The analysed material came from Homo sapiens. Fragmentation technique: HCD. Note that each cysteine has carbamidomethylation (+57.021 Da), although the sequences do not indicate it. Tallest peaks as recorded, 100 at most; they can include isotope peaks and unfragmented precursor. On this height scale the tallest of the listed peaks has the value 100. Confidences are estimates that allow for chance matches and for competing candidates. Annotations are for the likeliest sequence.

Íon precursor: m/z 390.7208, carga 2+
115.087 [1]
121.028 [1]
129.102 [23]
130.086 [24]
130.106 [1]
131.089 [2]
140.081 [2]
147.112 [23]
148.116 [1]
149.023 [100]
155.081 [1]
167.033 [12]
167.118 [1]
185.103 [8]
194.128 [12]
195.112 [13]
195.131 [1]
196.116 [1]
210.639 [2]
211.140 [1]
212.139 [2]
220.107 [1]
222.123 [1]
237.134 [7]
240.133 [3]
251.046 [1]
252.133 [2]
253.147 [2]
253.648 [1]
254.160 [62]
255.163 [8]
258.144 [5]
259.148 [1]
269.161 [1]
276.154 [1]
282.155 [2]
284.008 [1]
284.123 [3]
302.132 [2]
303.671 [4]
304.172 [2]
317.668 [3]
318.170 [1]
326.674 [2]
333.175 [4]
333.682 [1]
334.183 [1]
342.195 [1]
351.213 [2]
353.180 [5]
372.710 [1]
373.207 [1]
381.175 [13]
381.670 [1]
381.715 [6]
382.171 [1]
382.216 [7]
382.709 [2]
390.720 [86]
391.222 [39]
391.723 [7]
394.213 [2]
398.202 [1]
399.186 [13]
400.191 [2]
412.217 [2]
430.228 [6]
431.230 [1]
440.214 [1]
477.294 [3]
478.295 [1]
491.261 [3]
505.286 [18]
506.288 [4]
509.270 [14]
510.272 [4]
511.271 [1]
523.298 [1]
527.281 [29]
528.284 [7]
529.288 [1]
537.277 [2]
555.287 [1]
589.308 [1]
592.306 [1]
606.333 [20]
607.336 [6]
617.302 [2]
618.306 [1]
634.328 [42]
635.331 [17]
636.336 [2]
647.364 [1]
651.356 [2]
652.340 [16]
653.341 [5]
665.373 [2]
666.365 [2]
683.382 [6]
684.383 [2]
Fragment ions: 147.112 = y1 +K, 276.154 = y2 +E, 333.175 = y3 +G, 430.228 = y4 +P, 527.281 = y5 +P, 683.382 = y6 +R, 342.195 = y6++, 254.160 = b2 +PR, 351.213 = b3 +P, 505.286 = b5 +PG, 253.147 = b5++, 634.328 = b6 +E, 317.668 = b6++, 129.102 = y1-H2O, 130.086 = y1-NH3, 258.144 = y2-H2O, 412.217 = y4-H2O, 509.270 = y5-H2O, 665.373 = y6-H2O, 333.682 = y6-NH3++, 237.134 = b2-NH3, 334.183 = b3-NH3, 617.302 = b6-NH3, 477.294 = a5, 606.333 = a6, 381.715 = precursor-H2O++, 390.720 = precursor++, 155.081 = int. PG, 167.118 = int. PP-CO, 195.112 = int. PP, 252.133 = int. PPG, 284.123 = int. PGE, 381.175 = int. PPGE, 130.106 = y1-H2O iso1, 131.089 = y1-NH3 iso1, 148.116 = y1 iso1, 196.116 = int. PP iso1, 253.648 = b5++ iso1, 255.163 = b2 iso1, 259.148 = y2-H2O iso1, 318.170 = b6++ iso1, 391.222 = precursor++ iso1, 391.723 = precursor++ iso2, 431.230 = y4 iso1, 478.295 = a5 iso1, 506.288 = b5 iso1, 510.272 = y5-H2O iso1, 511.271 = y5-H2O iso2, 528.284 = y5 iso1, 529.288 = y5 iso2, 607.336 = a6 iso1, 618.306 = b6-NH3 iso1, 635.331 = b6 iso1, 636.336 = b6 iso2, 684.383 = y6 iso1
Assignment: PRPPGEK
Assignment confidence: 99%
Runners-up: -
PTMs: none | Calculated monoisotopic mass: 779.4290 Da | Error: -2.5 ppm | Protein's organism: Homo sapiens